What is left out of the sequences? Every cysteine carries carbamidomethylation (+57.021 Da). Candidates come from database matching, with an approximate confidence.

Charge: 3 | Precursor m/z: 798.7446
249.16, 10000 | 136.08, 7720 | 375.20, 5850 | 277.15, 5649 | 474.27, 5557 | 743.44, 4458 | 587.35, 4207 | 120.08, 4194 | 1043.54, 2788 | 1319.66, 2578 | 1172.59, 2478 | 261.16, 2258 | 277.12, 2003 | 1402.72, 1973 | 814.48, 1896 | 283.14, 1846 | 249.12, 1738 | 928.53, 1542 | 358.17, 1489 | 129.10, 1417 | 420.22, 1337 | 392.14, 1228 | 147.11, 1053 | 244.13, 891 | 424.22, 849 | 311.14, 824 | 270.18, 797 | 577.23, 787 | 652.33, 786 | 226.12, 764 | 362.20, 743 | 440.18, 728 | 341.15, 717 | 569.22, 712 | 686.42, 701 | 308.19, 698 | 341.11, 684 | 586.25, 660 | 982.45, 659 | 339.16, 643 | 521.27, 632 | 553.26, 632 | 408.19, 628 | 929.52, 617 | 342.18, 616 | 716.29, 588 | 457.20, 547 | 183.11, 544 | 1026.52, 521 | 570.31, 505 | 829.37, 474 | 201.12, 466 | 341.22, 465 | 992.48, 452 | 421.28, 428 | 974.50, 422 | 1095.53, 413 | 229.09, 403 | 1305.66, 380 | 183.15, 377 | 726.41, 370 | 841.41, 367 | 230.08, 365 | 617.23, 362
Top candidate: EVDKTPPPQPPLISSMDSISQK
Estimated confidence: fairly high, 90%
PTMs: none
Chemical formula: C104H172N26O36S
Bonds covered: 6 of 21
Interpreted peaks:
129.10	y1-H2O
147.11	y1
201.12	a2
362.20	y3
375.20	b7-H2O++
652.33	b6-H2O
974.50	b9-H2O
982.45	y9
1095.53	y10
1305.66	y12
1402.72	y13

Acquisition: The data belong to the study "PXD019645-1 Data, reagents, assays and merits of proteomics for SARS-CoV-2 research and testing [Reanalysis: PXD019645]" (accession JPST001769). Proteins were digested with trypsin. These spectra were measured on Orbitrap Fusion Lumos.